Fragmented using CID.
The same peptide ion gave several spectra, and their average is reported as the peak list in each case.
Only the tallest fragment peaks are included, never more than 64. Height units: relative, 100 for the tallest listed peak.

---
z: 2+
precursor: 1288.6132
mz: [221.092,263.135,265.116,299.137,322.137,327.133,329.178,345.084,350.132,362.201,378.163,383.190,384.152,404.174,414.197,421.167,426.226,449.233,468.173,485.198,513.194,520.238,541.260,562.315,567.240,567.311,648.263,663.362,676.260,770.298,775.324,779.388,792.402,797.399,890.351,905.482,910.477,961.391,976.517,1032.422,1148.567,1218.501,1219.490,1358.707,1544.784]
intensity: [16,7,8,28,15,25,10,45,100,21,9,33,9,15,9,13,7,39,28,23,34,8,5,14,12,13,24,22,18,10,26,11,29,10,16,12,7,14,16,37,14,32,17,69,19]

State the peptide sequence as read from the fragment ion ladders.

The neutral mass calculated from the precursor m/z 1288.6132 and charge 2+ is 2575.212 Da.

We read the y series from the C-terminus, starting from water plus a proton (19.018):
y? 362.201: +343.183 = unidentified residues
y? 449.233: +87.032 = S
y? 562.315: +113.082 = L/I
y? 663.362: +101.047 = T
y? 792.402: +129.040 = E
y? 905.482: +113.080 = L/I
y? 976.517: +71.035 = A
y? 1148.567: +172.050 = possibly D + G
y? 1358.707: +210.140 = possibly L/I + P
y? 1544.784: +186.077 = W
The gap from the last y ion to the whole peptide (MH+) is 1031.44, which corresponds to unidentified residues

b fragments, read from the N-terminus, starting with one proton (1.007):
b2 221.092: +220.085 = possibly G + Y
b3 350.132: +129.040 = E
b4 513.194: +163.062 = Y
b5 676.260: +163.066 = Y
b6 775.324: +99.064 = V
b7 890.351: +115.027 = D
b8 961.391: +71.040 = A
b9 1032.422: +71.031 = A
b10 1218.501: +186.079 = W

That gives [220.085 Da]EYYVDAAW[210.140 Da][172.050 Da]ALETLS[343.183 Da]; these steps do not settle the rest. I and L are not distinguished.

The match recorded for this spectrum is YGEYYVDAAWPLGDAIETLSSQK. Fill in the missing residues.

YG accounts for the 220.085 gap (calc. 220.085).
PL accounts for the 210.140 gap (calc. 210.137).
GD accounts for the 172.050 gap (calc. 172.048).
SQK accounts for the 343.183 gap (calc. 343.186).
The whole peptide comes to 2575.212 Da, against 2575.212 measured.

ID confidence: confident, 99%
Annotation:
- 362.201: y3
- 449.233: y4
- 562.315: y5
- 663.362: y6
- 792.402: y7
- 905.482: y8
- 976.517: y9
- 1148.567: y11
- 1358.707: y13
- 1544.784: y14
- 221.092: b2
- 350.132: b3
- 513.194: b4
- 676.260: b5
- 775.324: b6
- 890.351: b7
- 961.391: b8
- 1032.422: b9
- 1218.501: b10
- 322.137: a3
- 485.198: a4
- 648.263: a5
- 263.135: int(YV)
- 299.137: int(YY-CO)
- 327.133: int(YY)
- 378.163: int(YVD)
- 383.190: int(PLGD)
- 567.311: int(PLGDAI)
- 1219.490: b10 M+1